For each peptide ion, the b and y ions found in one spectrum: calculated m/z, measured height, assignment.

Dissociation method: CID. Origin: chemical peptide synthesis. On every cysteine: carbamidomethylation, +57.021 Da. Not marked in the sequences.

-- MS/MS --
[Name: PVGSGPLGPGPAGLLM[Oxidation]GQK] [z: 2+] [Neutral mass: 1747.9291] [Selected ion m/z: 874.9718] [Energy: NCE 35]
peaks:
[332.1928,6%] y3|[341.1819,4%] b4|[398.2034,4%] b5|[479.2282,9%] y4|[542.7946,4%] y11^2|[571.3054,4%] y12^2
[592.3123,11%] y5|[608.3402,11%] b7|[665.3617,13%] b8|[676.3738,11%] y14^2|[704.8845,13%] y15^2|[705.3964,6%] y6
[748.4005,8%] y16^2|[762.4178,19%] y7|[776.9113,49%] y17^2|[819.4359,6%] b10|[826.4454,6%] y18^2|[930.5077,19%] y9
[987.5258,19%] b12|[1044.5472,4%] b13|[1084.5819,100%] y11|[1141.6034,83%] y12|[1157.6313,11%] b14|[1254.6875,4%] y13
[1270.7155,13%] b15|[1351.7402,21%] y14|[1408.7617,9%] y15|[1417.7509,8%] b16|[1495.7937,4%] y16|[1552.8152,4%] y17
[1602.8308,4%] b18

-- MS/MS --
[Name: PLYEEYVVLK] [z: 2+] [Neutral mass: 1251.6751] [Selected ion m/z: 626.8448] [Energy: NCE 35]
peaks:
[211.1441,15%] b2|[260.1969,5%] y2|[359.2653,6%] y3|[374.2074,7%] b3|[375.7234,2%] y6^2|[458.3337,5%] y4
[503.2500,7%] b4|[521.7764,3%] y8^2|[578.3184,1%] y9^2|[621.3970,1%] y5|[632.2926,3%] b5|[750.4396,18%] y6
[795.3560,5%] b6|[879.4822,29%] y7|[894.4244,8%] b7|[993.4928,9%] b8|[1042.5455,100%] y8|[1106.5768,5%] b9
[1155.6296,12%] y9

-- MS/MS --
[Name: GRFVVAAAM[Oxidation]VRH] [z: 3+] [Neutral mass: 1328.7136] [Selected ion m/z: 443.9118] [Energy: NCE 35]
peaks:
[156.0768,29%] y1|[156.5926,3%] y2^2|[206.1268,2%] y3^2|[214.1299,2%] b2|[279.6445,7%] y4^2|[280.1712,4%] b5^2
[312.1779,13%] y2|[315.1630,25%] y5^2|[350.6816,17%] y6^2|[351.2083,27%] b7^2|[361.1983,5%] b3|[386.7269,28%] b8^2
[411.2463,33%] y3|[435.7343,41%] y8^2|[460.2667,16%] b4|[485.2686,3%] y9^2|[509.7787,4%] b10^2|[558.2817,37%] y4
[559.3351,37%] b5|[587.8293,100%] b11^2|[629.3188,28%] y5|[630.3722,36%] b6|[636.8533,4%] y11^2|[700.3559,15%] y6
[701.4093,30%] b7|[771.3930,8%] y7|[772.4464,12%] b8|[919.4818,2%] b9

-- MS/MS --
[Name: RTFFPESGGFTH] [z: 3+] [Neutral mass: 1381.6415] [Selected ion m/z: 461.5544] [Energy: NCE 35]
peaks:
[156.0768,11%] y1|[257.1244,6%] y2|[258.1561,2%] b2|[259.6215,2%] y5^2|[276.6501,22%] b4^2|[303.1375,41%] y6^2
[325.1765,24%] b5^2|[389.6978,36%] b6^2|[404.1928,5%] y3|[405.2245,30%] b3|[416.1852,48%] y8^2|[433.2138,46%] b7^2
[461.2143,2%] y4|[490.2352,8%] b9^2|[518.2358,42%] y5|[552.2929,100%] b4|[563.7695,3%] b10^2|[605.2678,51%] y6
[613.7775,1%] y11^2|[614.2933,4%] b11^2|[734.3104,6%] y7|[778.3882,20%] b6|[831.3632,3%] y8

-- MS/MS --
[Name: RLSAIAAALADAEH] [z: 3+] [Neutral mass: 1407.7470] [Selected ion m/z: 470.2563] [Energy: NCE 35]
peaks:
[156.0768,8%] y1|[285.1194,5%] y2|[306.6950,5%] b6^2|[328.1559,16%] y6^2|[342.2136,28%] b7^2|[356.1565,9%] y3
[357.2245,4%] b3|[363.6745,12%] y7^2|[377.7321,79%] b8^2|[399.1931,12%] y8^2|[428.2616,1%] b4|[434.7116,92%] y9^2
[527.3062,14%] b11^2|[541.3456,8%] b5|[542.2205,100%] y5|[562.8248,6%] b12^2|[570.2882,1%] y12^2|[612.3828,9%] b6
[627.3461,6%] b13^2|[655.3046,33%] y6|[683.4199,14%] b7|[726.3417,9%] y7|[754.4570,54%] b8|[797.3788,2%] y8
[867.5411,1%] b9|[868.4159,1%] y9

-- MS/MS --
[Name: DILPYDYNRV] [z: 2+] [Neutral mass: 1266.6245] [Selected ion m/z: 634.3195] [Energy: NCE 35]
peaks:
[229.1183,17%] b2|[342.2024,24%] b3|[388.2303,2%] y3|[463.7220,86%] y7^2|[520.2640,58%] y8^2|[551.2936,3%] y4
[575.7800,13%] b9^2|[602.3184,1%] b5|[666.3206,5%] y5|[829.3839,3%] y6|[926.4366,100%] y7|[1039.5208,7%] y8

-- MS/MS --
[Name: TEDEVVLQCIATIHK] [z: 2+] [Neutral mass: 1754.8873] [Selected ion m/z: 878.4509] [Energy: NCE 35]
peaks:
[284.1717,6%] y2|[346.1245,6%] b3|[397.2558,6%] y3|[475.1671,10%] b4|[485.7606,2%] y8^2|[498.3035,29%] y4
[542.3026,1%] y9^2|[569.3406,23%] y5|[574.2355,16%] b5|[591.8368,3%] y10^2|[641.3710,5%] y11^2|[673.3039,21%] b6
[682.4246,11%] y6|[705.8923,11%] y12^2|[763.4058,23%] y13^2|[786.3880,21%] b7|[805.3981,4%] b14^2|[827.9271,2%] y14^2
[842.4553,60%] y7|[914.4465,6%] b8|[970.5139,59%] y8|[1074.4772,6%] b9|[1083.5979,100%] y9|[1182.6664,85%] y10
[1187.5613,7%] b10|[1258.5984,17%] b11|[1281.7347,14%] y11|[1359.6461,5%] b12|[1410.7773,2%] y12|[1472.7301,3%] b13
[1525.8043,2%] y13|[1609.7891,10%] b14